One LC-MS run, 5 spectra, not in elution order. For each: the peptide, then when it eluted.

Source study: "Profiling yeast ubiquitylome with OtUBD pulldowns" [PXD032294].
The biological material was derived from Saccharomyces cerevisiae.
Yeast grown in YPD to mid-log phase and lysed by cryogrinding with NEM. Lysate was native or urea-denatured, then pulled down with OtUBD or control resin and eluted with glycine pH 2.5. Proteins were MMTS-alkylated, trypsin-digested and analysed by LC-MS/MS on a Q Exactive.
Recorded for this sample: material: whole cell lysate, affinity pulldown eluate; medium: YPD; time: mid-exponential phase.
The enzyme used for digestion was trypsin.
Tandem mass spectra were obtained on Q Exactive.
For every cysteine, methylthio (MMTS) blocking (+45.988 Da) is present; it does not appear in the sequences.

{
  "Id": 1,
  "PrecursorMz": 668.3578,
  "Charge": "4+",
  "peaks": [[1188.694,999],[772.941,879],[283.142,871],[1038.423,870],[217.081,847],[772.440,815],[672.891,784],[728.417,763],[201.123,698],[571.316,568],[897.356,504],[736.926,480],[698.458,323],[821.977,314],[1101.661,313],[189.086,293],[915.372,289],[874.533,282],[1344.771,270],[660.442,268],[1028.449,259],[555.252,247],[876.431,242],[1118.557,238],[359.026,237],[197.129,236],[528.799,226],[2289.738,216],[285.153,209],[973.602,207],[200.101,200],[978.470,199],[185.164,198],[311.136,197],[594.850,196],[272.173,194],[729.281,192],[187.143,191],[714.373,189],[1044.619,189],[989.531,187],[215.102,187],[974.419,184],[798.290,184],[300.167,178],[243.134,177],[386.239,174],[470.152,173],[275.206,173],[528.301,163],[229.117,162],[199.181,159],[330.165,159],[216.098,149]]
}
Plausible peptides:
* YFSESDSVLVAQGVSGAVVDKGSIKK: 99%
Fragment annotation: internal SE-CO 189.09 | internal AQ 200.10 | internal SI 201.12 | internal VD 215.10 | internal SGA 216.10 | internal SE 217.08 | y2 275.21 | a2 283.14 | internal QGV 285.15 | b2 311.14 | internal KGSI 386.24 | y12++ 594.85 | y6 660.44 | y14++ 672.89 | y15-NH3++ 728.42 | b6 729.28 | y15++ 736.93 | y16++ 772.44 | y16++ isotope 772.94 | b7-H2O 798.29 | y17++ 821.98 | y8 874.53 | b8-H2O 897.36 | b8 915.37 | y9 973.60 | b9 1028.45 | y11 1101.66 | y12 1188.69 | y14 1344.77
RT: 113.2 min

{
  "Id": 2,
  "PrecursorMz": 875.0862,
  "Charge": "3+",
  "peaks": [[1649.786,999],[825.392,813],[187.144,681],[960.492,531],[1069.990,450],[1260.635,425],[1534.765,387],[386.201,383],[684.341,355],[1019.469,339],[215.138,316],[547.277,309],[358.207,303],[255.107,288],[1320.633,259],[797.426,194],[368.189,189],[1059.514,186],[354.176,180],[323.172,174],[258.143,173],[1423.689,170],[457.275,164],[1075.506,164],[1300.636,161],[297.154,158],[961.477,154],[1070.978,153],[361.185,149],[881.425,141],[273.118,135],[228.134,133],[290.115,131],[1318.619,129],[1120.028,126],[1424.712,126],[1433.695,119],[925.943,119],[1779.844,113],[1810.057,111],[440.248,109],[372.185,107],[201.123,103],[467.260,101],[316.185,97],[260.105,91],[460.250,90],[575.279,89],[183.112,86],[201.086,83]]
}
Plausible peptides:
* GGISAVTGMAEPEYGKDYIHSVADR: 99%
Fragment annotation: internal IS-H2O 183.11 | internal AE 201.09 | internal IS 201.12 | b3 228.13 | internal GIS 258.14 | internal GMA 260.11 | y2-NH3 273.12 | internal TGM 290.12 | b4-H2O 297.15 | a5 358.21 | y3 361.19 | b5-H2O 368.19 | b5 386.20 | y4 460.25 | b6-H2O 467.26 | y5 547.28 | internal PEYGK 575.28 | y6 684.34 | y7 797.43 | y14++ 825.39 | y8 960.49 | y18++ 1019.47 | y19++ 1069.99 | y9 1075.51 | y11 1260.64 | y12 1423.69 | y14 1649.79
RT: 110.0 min

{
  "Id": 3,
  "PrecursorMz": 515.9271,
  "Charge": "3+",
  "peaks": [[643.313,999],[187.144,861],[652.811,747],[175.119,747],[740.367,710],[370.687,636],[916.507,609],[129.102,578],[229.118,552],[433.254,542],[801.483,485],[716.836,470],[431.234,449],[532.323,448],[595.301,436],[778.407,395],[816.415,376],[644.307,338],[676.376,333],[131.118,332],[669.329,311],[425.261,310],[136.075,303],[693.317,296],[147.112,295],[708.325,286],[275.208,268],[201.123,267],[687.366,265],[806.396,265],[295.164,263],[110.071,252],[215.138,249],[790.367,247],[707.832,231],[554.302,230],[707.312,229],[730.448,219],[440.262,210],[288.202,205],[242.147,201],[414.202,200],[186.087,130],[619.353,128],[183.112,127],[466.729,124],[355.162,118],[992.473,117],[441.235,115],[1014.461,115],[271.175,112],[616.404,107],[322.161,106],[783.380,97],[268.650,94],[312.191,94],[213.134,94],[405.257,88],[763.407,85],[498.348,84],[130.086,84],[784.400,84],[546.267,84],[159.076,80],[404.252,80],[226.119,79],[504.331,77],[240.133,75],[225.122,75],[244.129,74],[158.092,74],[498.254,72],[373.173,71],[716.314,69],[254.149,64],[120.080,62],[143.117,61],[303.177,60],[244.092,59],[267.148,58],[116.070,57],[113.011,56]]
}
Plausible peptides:
* RYLVSGSNDEHIR: 90%
Fragment annotation: Imm-H 110.07 | Imm-Y 136.08 | y1-NH3 158.09 | y1 175.12 | y3++ 213.13 | internal VSG-H2O 226.12 | internal VSG 244.13 | y4-H2O++ 268.65 | y2-NH3 271.18 | y2 288.20 | a3 405.26 | y3 425.26 | b3 433.25 | a4 504.33 | b4 532.32 | y4 554.30 | b5 619.35 | y5 669.33 | b6 676.38 | b7 763.41 | y6 783.38 | b9 992.47 | y9 1014.46
RT: 45.9 min

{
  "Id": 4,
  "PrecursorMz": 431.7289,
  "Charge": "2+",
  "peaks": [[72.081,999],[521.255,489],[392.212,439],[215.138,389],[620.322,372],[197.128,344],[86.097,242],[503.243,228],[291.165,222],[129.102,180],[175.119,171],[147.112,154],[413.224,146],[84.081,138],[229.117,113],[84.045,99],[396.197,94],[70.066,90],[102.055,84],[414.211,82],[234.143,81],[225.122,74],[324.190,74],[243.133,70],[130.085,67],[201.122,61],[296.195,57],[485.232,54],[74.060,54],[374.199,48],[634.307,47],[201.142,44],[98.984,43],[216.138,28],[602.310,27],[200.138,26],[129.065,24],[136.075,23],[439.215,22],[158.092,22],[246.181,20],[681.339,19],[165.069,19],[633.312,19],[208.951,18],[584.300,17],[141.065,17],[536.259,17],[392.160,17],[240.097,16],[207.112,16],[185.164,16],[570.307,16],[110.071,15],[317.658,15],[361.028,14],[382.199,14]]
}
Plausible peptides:
* ELVETGSK: 99%
Fragment annotation: Imm-V 72.08 | Imm-T 74.06 | Imm-E-H2O 84.05 | Imm-K-NH3 84.08 | Imm-L/I 86.10 | a1 102.06 | y1-H2O 129.10 | y1-NH3 130.09 | y1 147.11 | internal VE-CO 201.12 | a2 215.14 | b2-H2O 225.12 | internal VE 229.12 | y2 234.14 | b2 243.13 | y3 291.17 | b3-H2O 324.19 | y4-H2O 374.20 | y4 392.21 | y5-H2O 503.24 | y5 521.26 | y6-H2O 602.31 | y6 620.32
RT: 30.9 min

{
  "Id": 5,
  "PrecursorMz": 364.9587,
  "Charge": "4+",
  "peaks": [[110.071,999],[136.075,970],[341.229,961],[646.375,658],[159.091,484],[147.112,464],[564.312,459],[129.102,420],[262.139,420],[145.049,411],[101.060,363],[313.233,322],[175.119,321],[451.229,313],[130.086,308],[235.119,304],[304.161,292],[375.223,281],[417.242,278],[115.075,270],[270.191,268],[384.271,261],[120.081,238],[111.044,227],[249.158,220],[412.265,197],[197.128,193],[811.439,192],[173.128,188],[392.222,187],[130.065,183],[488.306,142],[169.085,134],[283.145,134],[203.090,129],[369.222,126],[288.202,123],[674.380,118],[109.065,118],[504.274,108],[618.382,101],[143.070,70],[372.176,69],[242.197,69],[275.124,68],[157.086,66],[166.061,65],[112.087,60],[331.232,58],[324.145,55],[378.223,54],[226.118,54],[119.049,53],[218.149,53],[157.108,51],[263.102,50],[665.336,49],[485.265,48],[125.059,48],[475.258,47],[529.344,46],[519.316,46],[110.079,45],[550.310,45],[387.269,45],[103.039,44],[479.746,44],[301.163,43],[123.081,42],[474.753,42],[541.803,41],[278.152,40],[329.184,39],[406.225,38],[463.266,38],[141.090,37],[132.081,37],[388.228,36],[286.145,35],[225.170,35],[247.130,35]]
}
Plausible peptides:
* RLAAPHHWLLDK: 99%
Fragment annotation: Imm-H 110.07 | Imm-R-NH3 112.09 | y1-H2O 129.10 | y1-NH3 130.09 | y1 147.11 | Imm-W 159.09 | internal PH 235.12 | a2 242.20 | internal HH-CO 247.13 | y2 262.14 | b2 270.19 | internal HH 275.12 | a3 313.23 | internal HW 324.15 | y5-NH3++ 329.18 | b3 341.23 | internal PHH 372.18 | y3 375.22 | a4 384.27 | b7++ 392.22 | y6++ 406.23 | b4 412.27 | y7++ 474.75 | y7++ isotope 475.26 | b8++ 485.27 | y4 488.31 | b9++ 541.80 | internal HWLL 550.31 | a6 618.38 | b6 646.38 | y5 674.38 | y6 811.44
RT: 72.1 min